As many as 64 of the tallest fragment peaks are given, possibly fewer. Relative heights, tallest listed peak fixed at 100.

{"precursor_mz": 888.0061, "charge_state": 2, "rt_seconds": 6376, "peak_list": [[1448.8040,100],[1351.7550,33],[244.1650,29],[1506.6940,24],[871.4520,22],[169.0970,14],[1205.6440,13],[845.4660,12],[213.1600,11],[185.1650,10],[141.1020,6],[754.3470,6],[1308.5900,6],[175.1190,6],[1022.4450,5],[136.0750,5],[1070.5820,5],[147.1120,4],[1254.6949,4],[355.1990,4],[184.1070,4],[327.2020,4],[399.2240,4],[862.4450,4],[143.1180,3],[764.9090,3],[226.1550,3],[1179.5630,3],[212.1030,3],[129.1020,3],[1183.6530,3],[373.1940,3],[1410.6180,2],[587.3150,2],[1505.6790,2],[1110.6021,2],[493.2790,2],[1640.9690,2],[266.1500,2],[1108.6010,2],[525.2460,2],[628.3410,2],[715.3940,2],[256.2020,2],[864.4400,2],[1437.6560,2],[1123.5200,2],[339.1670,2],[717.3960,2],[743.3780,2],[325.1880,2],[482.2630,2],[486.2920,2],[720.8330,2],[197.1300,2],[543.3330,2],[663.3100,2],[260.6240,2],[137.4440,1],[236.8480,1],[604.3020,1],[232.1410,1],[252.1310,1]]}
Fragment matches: 147.1120 = y1 +K | 244.1650 = y2 +P | 486.2920 = y4 +LE | 715.3940 = y6 +QT | 1070.5820 = y9 +NQL | 1183.6530 = y10 +L | 1254.6949 = y11 +A | 1351.7550 = y12 +P | 1448.8040 = y13 +P | 213.1600 = b2 +LV | 327.2020 = b3 +N | 129.1020 = y1-H2O | 226.1550 = y2-H2O | 355.1990 = y3-H2O | 185.1650 = a2 | 141.1020 = internal-PA-CO | 169.0970 = internal-PA | 184.1070 = internal-NP-CO | 212.1030 = internal-NP | 266.1500 = internal-PPA | 493.2790 = internal-PPALN
Putative peptide: LVNPPALNQLQTLEPK, 0.99
Bonds covered: 10 of 15 | Taxon: Rattus norvegicus | Order not shown by the fragments: L1-V2, N8-L10, Q11-T12, L13-E14

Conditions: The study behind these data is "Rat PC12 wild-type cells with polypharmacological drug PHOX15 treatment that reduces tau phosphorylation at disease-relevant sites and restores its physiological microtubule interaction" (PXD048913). The sample under study is from Rattus norvegicus. The study tests whether the 2-phenyloxazole compound PHOX15, which inhibits tau aggregation and the tau kinases GSK3β and Cdk5, changes protein levels and phosphorylation in neuronal cells. Neuronally differentiated rat PC12 cells were treated with PHOX15 or DMSO carrier and analysed by label-free proteomics and TiO2-enriched phosphoproteomics. Digestion: trypsin. The instrument used was Q Exactive.